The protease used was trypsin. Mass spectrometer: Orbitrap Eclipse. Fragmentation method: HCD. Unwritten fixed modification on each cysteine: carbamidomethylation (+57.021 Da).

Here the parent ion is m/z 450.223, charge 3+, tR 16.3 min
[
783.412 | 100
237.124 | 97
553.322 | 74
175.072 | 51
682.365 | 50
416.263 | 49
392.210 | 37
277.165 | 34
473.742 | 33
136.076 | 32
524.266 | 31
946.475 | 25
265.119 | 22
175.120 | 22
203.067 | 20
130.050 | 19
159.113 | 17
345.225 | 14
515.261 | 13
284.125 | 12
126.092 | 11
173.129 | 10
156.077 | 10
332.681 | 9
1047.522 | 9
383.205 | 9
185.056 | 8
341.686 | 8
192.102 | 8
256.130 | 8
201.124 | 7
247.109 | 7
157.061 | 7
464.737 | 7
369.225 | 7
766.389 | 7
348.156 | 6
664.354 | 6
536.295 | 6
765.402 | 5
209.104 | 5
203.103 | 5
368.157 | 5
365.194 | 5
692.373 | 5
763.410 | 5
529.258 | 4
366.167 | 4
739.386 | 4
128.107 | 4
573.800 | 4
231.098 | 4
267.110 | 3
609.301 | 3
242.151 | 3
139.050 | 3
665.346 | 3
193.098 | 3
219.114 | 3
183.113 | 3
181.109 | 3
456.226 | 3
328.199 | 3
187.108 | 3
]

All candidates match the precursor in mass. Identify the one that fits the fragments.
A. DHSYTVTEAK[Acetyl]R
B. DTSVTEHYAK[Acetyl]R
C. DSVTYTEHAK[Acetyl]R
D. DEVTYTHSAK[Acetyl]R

Final answer: C, DSVTYTEHAK[Acetyl]R.

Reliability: 99%
Fragment annotation: 175.120 y1; 345.225 y2; 416.263 y3; 553.322 y4; 277.165 y4 2+; 682.365 y5; 341.686 y5 2+; 783.412 y6; 392.210 y6 2+; 946.475 y7; 473.742 y7 2+; 1047.522 y8; 524.266 y8 2+; 573.800 y9 2+; 203.067 b2; 328.199 y2-NH3; 536.295 y4-NH3; 664.354 y5-H2O; 332.681 y5-H2O 2+; 765.402 y6-H2O; 766.389 y6-NH3; 383.205 y6-H2O 2+; 464.737 y7-H2O 2+; 515.261 y8-H2O 2+; 185.056 b2-H2O; 284.125 b3-H2O; 175.072 a2; 159.113 internal-SV-CO; 173.129 internal-VT-CO; 181.109 internal-HA-CO; 183.113 internal-VT-H2O; 187.108 internal-SV; 201.124 internal-VT; 203.103 internal-TE-CO; 209.104 internal-HA; 231.098 internal-TE; 237.124 internal-TY-CO; 242.151 internal-AK[Acetyl]; 247.109 internal-TY-H2O; 265.119 internal-TY; 267.110 internal-EH; 348.156 internal-TYT-H2O; 366.167 internal-TYT; 368.157 internal-TEH; 126.092 imm(K(ac)-NH3); 136.076 imm(Y)